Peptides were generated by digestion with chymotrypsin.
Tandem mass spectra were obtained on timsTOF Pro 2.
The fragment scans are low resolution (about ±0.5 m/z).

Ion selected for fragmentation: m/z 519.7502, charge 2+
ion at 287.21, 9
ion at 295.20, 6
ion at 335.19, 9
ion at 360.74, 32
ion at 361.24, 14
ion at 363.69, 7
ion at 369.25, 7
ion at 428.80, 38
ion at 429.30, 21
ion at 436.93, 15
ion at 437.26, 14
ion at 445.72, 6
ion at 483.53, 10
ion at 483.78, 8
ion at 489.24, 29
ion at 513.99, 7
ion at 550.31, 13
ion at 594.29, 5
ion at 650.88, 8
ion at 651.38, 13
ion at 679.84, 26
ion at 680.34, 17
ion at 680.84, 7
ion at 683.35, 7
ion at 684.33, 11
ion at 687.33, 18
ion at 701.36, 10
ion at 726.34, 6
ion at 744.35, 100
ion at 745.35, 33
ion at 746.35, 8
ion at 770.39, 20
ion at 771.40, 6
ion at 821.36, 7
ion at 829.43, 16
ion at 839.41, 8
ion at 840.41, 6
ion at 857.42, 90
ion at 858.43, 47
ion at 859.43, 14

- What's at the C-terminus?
  Tyrosine (Y).

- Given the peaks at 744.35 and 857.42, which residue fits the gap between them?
  A residue mass of 113.08, that of leucine or isoleucine (L/I), matches the observed gap of 113.07.

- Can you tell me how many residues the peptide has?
  Number of residues: 9.

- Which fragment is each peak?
  744.35	b7
857.42	b8
858.43	b8 M+1
745.35	b7 M+1
489.24	b4
429.30	b8++
687.33	b6
829.43	a8
550.31	y5
335.19	y3-NH3 or b6-H2O++
839.41	b8-H2O
726.34	b7-H2O
295.20	y2

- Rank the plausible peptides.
  KEAC(+57.02)PTGLY 99%

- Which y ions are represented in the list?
  y2 and y5.

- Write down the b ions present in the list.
  b4, b6, b7 and b8.

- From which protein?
  Tumor necrosis factor receptor superfamily member 16 (NGFR, P08138), residues 29 to 37.